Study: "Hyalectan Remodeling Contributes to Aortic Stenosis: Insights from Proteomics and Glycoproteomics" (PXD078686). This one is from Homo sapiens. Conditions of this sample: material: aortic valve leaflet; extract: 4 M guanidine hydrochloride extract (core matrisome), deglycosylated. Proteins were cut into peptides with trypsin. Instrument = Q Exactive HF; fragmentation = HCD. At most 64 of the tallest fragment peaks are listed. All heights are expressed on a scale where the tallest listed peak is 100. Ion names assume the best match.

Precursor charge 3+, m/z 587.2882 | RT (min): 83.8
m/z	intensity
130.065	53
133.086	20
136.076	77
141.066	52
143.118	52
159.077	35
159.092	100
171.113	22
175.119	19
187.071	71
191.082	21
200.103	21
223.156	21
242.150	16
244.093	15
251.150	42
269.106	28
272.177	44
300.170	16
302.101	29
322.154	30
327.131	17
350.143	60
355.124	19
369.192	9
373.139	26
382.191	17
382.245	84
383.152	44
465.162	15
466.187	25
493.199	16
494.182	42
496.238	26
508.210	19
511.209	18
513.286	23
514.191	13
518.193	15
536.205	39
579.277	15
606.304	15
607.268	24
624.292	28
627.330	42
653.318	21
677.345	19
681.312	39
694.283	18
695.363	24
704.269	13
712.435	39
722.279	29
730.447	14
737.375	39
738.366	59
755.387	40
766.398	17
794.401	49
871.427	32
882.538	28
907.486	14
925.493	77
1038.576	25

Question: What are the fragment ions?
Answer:
imm. Y	136.076
a2	159.077
imm. W	159.092
b2	187.071
b3	244.093
internal-DGE	302.101
b4-H2O	355.124
b4	373.139
internal-MHL	382.191
y3	382.245
internal-NMH	383.152
internal-DGEY	465.162
internal-NMHL	496.238
internal-QNMH	511.209
y4	513.286
b5-H2O	518.193
y5	627.330
a6	694.283
b6-H2O	704.269
b6	722.279
y6-NH3	738.366
y6	755.387
y8	925.493
y9	1038.576

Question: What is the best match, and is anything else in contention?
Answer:
1) ADGEYWLGLQNMHLL | confident